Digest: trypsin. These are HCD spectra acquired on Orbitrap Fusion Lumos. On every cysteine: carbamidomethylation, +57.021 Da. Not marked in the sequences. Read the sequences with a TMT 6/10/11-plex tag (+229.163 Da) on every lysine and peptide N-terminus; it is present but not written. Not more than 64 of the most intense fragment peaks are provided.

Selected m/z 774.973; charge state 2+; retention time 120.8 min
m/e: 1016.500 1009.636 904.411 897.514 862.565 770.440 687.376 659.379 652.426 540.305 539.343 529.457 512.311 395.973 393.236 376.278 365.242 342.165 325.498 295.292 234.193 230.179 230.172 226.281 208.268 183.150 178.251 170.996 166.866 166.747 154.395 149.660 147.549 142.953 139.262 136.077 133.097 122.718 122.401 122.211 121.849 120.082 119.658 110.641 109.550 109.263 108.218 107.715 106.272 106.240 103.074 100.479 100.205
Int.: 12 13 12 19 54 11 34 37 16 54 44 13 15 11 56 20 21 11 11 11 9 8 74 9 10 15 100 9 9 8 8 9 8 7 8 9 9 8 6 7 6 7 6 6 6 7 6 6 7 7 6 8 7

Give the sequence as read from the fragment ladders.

Precursor m/z = 774.973, charge = 2+, neutral mass = 1547.931 Da.

y ladder as read from the C-terminus, with water plus a proton (19.018) as the base:
y1 376.278: +357.260 = K(+229.16)
y2 539.343: +163.065 = Y
y3 652.426: +113.083 = L/I
y5 862.565: +210.139 = possibly L/I + P
y6 1009.636: +147.071 = F
Intact peptide (MH+) less the final y ion: 539.30 = possibly F + Y, after taking off the terminal +229.16

b-ion series, N-terminus onward, starting at 1.007 (a proton):
b1 393.236: +392.229 = Y with the terminal +229.16
b2 540.305: +147.069 = F
b3 687.376: +147.071 = F
b5 897.514: +210.138 = possibly L/I + P
Beyond the last b ion, up to the whole peptide (MH+, less water): 633.41 = a gap that this step does not resolve

The steps fix YFF(210.138 Da)LYK, where a mass stands for residues that they leave open. I and L are not distinguished.

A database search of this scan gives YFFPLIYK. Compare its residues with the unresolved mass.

- PL: calculated 210.137, observed 210.138
Total: 1547.916 Da calculated, 1547.931 Da from the precursor.

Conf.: high, 99%
Fragment ions:
mz,ion
230.172,whole tag
393.236,b1
540.305,b2
862.565,y5
539.343,y2
659.379,a3
687.376,b3
365.242,a1
376.278,y1
897.514,b5
652.426,y3
512.311,a2
1009.636,y6
136.077,imm Y
120.082,imm F